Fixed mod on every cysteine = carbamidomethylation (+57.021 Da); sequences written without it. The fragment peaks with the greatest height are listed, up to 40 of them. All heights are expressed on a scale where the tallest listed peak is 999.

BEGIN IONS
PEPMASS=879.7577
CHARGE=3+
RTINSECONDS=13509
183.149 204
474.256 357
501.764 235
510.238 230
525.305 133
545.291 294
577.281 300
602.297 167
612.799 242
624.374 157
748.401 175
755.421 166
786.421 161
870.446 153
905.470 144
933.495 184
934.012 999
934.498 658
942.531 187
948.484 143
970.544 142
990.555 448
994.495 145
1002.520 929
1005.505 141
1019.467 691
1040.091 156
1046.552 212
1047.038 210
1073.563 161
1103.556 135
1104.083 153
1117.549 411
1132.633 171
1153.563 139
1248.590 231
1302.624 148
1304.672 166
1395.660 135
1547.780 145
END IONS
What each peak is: 905.470: y8 | 1002.520: y9 | 501.764: y9^2+ | 1117.549: y10 | 1248.590: y11 | 1395.660: y12 | 525.305: b5 | 624.374: b6 | 755.421: b7 | 870.446: b8 | 1153.563: b11-H2O
ID: NPTVLVMDEATAFMDPSTEATLQR (probable, 90%)
PTMs: none
Chemical formula: C112H181N29O40S2
Share of listed intensity explained: 27%
Bonds covered: 9 of 23
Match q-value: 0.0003
Observed mass: 2636.251 Da

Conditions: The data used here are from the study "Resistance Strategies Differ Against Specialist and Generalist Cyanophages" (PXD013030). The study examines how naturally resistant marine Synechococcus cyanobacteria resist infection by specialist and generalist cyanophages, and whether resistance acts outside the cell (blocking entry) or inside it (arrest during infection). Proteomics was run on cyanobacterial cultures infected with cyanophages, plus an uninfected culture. Sample details: organism: Synechococcus; treatment: cyanophage infection. The proteins were cleaved with trypsin. Instrument: Q Exactive; fragmentation: HCD.